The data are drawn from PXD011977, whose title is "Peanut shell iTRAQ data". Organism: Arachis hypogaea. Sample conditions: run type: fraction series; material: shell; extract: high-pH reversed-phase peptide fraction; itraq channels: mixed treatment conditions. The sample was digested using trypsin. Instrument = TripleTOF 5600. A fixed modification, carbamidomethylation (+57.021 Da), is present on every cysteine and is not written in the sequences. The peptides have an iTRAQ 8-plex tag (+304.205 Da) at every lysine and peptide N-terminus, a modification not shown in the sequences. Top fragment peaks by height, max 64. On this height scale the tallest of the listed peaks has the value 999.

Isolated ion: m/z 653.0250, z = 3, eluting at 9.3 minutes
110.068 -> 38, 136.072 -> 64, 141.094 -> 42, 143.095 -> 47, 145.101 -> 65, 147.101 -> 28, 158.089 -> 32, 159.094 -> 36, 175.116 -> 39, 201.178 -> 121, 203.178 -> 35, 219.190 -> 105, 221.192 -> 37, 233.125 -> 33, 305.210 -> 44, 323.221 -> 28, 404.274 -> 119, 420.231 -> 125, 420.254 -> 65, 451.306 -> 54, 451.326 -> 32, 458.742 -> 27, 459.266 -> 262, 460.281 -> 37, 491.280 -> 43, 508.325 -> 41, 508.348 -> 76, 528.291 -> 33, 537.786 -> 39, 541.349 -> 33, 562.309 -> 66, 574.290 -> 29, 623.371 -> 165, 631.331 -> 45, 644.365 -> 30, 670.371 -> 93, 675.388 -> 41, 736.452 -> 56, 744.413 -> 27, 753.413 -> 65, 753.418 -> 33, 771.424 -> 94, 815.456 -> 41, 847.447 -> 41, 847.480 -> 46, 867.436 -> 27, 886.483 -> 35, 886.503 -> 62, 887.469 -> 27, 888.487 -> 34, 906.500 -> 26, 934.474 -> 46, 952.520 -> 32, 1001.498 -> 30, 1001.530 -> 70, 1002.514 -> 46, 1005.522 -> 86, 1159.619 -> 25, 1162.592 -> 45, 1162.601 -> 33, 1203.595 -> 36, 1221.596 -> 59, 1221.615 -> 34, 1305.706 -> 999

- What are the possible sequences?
  #1 VHETYASELN[+0.9840]GK, 95%

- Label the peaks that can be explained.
  305.210 -> whole tag; 404.274 -> b1; 451.326 -> y1; 458.742 -> b5-H2O 2+; 508.348 -> y2; 537.786 -> b7-H2O 2+; 541.349 -> b2; 623.371 -> y3; 670.371 -> b3; 736.452 -> y4; 753.418 -> b4-H2O; 771.424 -> b4; 847.480 -> y5-H2O; 934.474 -> b5; 952.520 -> y6; 1005.522 -> b6; 1203.595 -> b8-H2O; 1221.596 -> b8

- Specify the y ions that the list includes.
  y1, y2, y3, y4 and y6.

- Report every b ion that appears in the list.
  b1, b2, b3, b4, b5, b6 and b8.

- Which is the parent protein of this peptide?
  Protein argonaute (Ahy_A04g021608, A0A445DKV8), residues 106 to 117 (shared; other genes: 1).